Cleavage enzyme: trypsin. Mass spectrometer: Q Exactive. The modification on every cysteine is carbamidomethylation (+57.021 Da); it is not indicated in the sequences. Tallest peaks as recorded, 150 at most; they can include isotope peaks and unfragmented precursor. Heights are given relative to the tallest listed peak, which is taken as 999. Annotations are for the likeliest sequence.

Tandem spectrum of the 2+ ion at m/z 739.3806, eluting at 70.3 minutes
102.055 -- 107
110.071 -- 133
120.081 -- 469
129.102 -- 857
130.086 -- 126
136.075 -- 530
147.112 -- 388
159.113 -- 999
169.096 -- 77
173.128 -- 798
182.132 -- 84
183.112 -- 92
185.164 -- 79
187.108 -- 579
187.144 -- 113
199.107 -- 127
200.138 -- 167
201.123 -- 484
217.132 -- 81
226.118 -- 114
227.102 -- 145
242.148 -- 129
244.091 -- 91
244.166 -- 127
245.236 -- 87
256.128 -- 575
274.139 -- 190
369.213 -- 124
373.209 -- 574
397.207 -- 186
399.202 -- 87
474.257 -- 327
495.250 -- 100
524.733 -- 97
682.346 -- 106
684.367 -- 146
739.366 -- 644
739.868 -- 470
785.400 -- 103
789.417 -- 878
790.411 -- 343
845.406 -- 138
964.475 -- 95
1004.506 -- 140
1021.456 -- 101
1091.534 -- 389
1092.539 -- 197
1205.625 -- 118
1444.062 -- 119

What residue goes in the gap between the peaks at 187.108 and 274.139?
The residue mass of serine (S) is 87.032, which matches the gap of 87.031.

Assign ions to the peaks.
y1 +K 147.112; y3 +PE 373.209; y7 789.417; y10 +SSQ 1091.534; b2 +SV 187.108; b3 +S 274.139; b5 +LS 474.257; b10 1004.506; y1-H2O 129.102; y1-NH3 130.086; b2-H2O 169.096; b3-H2O 256.128; b4-H2O 369.213; a2 159.113; internal SL-CO 173.128; internal SL-H2O 183.112; internal TP 199.107; internal SL 201.123; internal QP 226.118; internal PE 227.102; E immonium 102.055; F immonium 120.081; y10 iso1 1092.539

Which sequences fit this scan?
1. SVSLSSQPFATPEK	99%

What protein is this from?
COG3 (MEDL_28504, A0A8S3S6I3), residues 581 to 594; the same sequence is also encoded elsewhere (other genes: 1).